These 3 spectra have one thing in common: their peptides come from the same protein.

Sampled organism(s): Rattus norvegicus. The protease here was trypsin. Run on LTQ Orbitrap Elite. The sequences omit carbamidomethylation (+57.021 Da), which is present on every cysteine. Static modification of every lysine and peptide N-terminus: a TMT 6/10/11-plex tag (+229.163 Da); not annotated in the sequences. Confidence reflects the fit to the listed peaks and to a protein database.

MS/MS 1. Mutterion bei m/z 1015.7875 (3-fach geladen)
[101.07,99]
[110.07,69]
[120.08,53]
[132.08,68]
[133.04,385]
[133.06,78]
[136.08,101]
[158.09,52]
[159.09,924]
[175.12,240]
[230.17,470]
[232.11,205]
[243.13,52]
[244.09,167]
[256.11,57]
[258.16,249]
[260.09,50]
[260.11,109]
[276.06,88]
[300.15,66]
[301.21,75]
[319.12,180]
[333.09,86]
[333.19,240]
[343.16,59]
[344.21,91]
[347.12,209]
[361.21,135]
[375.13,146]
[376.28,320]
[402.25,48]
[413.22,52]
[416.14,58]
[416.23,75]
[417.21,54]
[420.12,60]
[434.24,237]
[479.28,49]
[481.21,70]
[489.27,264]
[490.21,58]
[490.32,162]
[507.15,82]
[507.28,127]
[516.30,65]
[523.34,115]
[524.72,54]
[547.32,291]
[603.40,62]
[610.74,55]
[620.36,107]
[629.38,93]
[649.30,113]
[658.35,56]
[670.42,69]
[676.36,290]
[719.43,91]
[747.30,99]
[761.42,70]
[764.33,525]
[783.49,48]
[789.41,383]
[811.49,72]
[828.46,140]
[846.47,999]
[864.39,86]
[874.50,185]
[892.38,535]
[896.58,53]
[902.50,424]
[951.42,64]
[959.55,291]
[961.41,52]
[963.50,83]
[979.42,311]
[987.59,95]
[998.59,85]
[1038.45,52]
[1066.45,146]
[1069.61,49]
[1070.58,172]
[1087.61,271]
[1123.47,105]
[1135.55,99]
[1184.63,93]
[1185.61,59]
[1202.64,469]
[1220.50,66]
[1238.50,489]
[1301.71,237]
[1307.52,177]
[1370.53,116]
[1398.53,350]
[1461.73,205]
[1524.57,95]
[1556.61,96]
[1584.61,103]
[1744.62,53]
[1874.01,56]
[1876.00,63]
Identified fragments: immonium Q 101.07, immonium C(cam) 133.04, y1-NH3 158.09, immonium W 159.09, y1 175.12, intact tag 230.17, int(CV-CO) 232.11, int(LE) 243.13, int(DQ) 244.09, y2-H2O 258.16, int(SGD) 260.09, int(CV) 260.11, int(CD) 276.06, int(GLE) 300.15, int(CW-CO) 319.12, int(GDC) 333.09, y3 333.19, int(VDQ) 343.16, int(CW) 347.12, b1 361.21, int(CVD) 375.13, y4-H2O 416.23, y4-NH3 417.21, int(SGDC) 420.12, y4 434.24, b2 489.27, int(CWC) 507.15, y5 547.32, b3 649.30, y6-H2O 658.35, y6 676.36, b4-NH3 747.30, b4 764.33, y8-H2O 828.46, y8 846.47, a5 864.39, b5 892.38, a6 951.42, y9 959.55, b6-H2O 961.41, b6 979.42, a7 1038.45, b7 1066.45, y10-NH3 1070.58, y10 1087.61, b8 1123.47, y11-H2O 1184.63, y11-NH3 1185.61, y11 1202.64, b9-H2O 1220.50, b9 1238.50, y12 1301.71, a10 1370.53, b10 1398.53, y13 1461.73, a11 1556.61, b11 1584.61
Candidate: MQCDQSSGDCWCVDQLGLELTGTR
How sure: 0.99

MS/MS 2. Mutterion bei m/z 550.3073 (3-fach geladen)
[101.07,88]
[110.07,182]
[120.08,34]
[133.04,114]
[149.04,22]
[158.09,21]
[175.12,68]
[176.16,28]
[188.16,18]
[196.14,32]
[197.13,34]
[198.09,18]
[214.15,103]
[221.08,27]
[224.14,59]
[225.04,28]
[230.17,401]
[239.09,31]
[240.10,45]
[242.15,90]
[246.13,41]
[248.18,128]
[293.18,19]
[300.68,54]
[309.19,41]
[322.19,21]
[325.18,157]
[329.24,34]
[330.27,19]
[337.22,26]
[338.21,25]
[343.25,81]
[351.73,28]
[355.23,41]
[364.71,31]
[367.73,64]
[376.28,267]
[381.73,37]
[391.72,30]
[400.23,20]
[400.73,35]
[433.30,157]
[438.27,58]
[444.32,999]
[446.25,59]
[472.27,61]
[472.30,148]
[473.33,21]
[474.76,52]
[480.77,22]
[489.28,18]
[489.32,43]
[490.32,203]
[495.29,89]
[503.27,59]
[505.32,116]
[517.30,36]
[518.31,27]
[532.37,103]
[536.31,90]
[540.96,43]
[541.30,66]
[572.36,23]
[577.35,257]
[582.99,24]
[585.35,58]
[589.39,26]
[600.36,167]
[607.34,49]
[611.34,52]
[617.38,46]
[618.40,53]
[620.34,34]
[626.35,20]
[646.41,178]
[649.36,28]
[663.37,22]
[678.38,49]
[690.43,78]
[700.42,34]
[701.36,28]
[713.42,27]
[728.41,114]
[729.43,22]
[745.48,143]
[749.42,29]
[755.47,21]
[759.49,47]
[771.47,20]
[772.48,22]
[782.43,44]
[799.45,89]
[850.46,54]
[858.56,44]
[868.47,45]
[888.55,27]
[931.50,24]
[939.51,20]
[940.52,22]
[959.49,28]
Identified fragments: immonium Q 101.07, immonium C(cam) 133.04, intact tag 230.17, b1 343.25, y1 376.28, b2 472.30, y2 490.32, a3 572.36, y3 577.35, b3 600.36, y4 690.43, a4 700.42, b4 728.41, b5-NH3 782.43, b5 799.45, y5 850.46, b6 959.49
Candidate: LEQQACLSNK
How sure: 0.99

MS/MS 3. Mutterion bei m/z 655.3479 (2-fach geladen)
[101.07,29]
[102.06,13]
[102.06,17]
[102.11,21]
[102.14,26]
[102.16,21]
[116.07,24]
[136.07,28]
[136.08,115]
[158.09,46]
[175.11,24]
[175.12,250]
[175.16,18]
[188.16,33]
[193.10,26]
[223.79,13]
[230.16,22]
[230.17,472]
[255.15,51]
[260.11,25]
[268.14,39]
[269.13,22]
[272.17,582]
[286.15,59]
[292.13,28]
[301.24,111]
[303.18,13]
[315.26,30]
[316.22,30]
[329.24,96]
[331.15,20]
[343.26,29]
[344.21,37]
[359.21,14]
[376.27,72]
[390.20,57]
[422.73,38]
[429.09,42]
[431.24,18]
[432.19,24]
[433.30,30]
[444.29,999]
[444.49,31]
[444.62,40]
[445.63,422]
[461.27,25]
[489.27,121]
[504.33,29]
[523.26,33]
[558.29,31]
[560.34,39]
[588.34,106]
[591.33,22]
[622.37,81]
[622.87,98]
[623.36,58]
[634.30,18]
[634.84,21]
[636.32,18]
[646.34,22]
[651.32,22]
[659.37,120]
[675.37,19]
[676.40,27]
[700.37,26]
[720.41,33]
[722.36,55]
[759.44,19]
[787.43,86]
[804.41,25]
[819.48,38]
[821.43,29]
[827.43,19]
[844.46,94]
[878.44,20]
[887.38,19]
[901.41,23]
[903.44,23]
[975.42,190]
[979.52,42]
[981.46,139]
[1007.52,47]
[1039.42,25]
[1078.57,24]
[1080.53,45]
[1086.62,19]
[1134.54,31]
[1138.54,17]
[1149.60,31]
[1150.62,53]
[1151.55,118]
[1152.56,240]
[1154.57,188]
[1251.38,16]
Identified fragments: immonium Q 101.07, immonium Y 136.08, y1-NH3 158.09, y1 175.12, intact tag 230.17, y2-NH3 286.15, a1 301.24, y2 303.18, b1 329.24, int(CVA) 331.15, a2 461.27, b2 489.27, y4 523.26, a3 560.34, b3 588.34, y5-NH3 634.30, precursor-H2O 2+ 646.34, y5 651.32, b4 659.37, y6 722.36, a5 759.44, b5 787.43, y7-NH3 804.41, y7 821.43, b6-NH3 827.43, b6 844.46, a7 979.52, y8 981.46, b7 1007.52
Candidate: VCVAQGYQR
How sure: 0.99

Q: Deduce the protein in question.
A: SPARC/osteonectin, cwcv and kazal like domains proteoglycan 2 (Spock2, A0ABK0M3A9).

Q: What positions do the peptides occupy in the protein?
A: VCVAQGYQR (100-108), LEQQACLSNK (161-170), MQCDQSSGDCWCVDQLGLELTGTR (345-368).

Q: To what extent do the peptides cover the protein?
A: The covered part amounts to 43 of 464 residues (9%).